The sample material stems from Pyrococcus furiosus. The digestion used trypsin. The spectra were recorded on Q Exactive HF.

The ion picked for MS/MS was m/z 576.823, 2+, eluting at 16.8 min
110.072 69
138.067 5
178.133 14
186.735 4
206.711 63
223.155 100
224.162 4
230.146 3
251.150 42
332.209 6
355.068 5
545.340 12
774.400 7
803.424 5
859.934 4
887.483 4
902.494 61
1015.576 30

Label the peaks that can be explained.
y4+	545.34
y6+	803.42
y7+	902.49
y8+	1015.58
b2+	251.15
b3-H2O+	332.21
a2+	223.16
immonium H	110.07

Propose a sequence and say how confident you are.
* HIVEELREK (0.99)

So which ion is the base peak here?
The identity of the m/z 223.155 peak is a2+: the first 2 residues (HI), charge 1+, minus CO.

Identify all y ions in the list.
y4, y6, y7 and y8.

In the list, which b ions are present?
b2.